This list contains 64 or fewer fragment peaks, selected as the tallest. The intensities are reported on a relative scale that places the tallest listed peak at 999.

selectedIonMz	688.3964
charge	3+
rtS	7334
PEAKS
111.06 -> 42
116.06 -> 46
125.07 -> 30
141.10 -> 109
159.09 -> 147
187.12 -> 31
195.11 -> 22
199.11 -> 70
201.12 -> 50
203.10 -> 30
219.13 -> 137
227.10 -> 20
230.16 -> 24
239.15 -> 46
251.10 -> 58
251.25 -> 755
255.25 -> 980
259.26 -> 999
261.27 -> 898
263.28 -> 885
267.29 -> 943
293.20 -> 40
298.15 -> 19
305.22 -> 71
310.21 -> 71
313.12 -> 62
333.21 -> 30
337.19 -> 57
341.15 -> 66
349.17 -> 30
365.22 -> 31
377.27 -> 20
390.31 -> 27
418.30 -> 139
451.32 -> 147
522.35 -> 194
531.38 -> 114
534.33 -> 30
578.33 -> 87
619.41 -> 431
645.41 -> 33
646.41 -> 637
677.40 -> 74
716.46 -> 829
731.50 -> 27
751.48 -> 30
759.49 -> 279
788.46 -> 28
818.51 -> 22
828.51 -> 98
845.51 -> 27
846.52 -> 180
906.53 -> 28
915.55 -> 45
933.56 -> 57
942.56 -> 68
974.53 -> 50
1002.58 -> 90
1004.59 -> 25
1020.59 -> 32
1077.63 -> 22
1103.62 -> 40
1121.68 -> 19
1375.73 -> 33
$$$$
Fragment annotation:
m/z 451.32: y1
m/z 522.35: y2
m/z 619.41: y3
m/z 310.21: y3++
m/z 716.46: y4
m/z 845.51: y5
m/z 942.56: y6
m/z 418.30: b1
m/z 531.38: b2
m/z 646.41: b3
m/z 759.49: b4
m/z 846.52: b5
m/z 933.56: b6
m/z 1020.59: b7
m/z 828.51: b5-H2O
m/z 915.55: b6-H2O
m/z 1002.58: b7-H2O
m/z 1103.62: b8-H2O
m/z 390.31: a1
m/z 731.50: a4
m/z 305.22: cleaved tag
Putative IDs:
1) [+304.2071]-LLDLSSSTPEPPAK[+304.2071] 0.99
Modified residues: a TMTpro tag on the N-terminus and a TMTpro tag on K14
Error: -6.5 ppm
Share of listed intensity explained: 33%
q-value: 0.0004
Organism: Cricetulus griseus
Stretches of unproven order: none

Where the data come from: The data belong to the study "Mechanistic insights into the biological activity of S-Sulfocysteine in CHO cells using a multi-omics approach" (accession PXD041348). In terms of species, the sample is from Cricetulus griseus. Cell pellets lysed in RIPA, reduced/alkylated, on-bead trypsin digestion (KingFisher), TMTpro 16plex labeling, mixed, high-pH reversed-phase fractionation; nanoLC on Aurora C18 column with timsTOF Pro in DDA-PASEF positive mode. The peptides result from digestion with trypsin. Instrument used: timsTOF Pro.